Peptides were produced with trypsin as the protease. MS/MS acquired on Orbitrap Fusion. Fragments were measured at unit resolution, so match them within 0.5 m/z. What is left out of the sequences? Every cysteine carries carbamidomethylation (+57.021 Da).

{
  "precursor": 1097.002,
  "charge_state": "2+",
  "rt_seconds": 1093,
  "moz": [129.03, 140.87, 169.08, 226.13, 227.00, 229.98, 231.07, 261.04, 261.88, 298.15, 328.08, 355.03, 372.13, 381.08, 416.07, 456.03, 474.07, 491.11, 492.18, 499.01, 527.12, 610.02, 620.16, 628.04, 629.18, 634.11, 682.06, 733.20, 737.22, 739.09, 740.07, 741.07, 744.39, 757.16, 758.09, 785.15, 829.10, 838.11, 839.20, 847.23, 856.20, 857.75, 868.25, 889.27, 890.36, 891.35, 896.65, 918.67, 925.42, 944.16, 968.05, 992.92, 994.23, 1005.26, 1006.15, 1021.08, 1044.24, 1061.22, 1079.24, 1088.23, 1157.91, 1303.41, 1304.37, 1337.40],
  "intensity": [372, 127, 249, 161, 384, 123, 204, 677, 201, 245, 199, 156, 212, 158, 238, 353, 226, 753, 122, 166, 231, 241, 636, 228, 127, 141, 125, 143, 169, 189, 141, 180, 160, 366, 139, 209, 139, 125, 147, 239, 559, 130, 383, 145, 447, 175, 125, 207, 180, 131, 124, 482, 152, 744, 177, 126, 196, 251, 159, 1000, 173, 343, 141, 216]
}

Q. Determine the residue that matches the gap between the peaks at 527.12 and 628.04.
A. The two peaks differ by 100.92; this matches threonine (T), residue mass 101.05.

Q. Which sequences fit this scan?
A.
- APETQTEVSNMSANIETENK | high

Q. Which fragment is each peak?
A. 261.04 y2+ | 491.11 y4+ | 620.16 y5+ | 733.20 y6+ | 847.23 y7+ | 1005.26 y9+ | 1337.40 y12+ | 169.08 b2+ | 527.12 b5+ | 628.04 b6+ | 757.16 b7+ | 856.20 b8+ | 129.03 y1-H2O+ | 372.13 y3-H2O+ | 474.07 y4-NH3+ | 381.08 b4-H2O+ | 739.09 b7-H2O+ | 839.20 b8-NH3+ | 140.87 a2+ | 499.01 a5+ | 1088.23 p-H2O++ | 492.18 y4+ isotope | 758.09 b7+ isotope | 1006.15 y9+ isotope

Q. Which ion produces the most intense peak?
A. mz=1088.23; ion=p-H2O++; description=the whole peptide after loss of water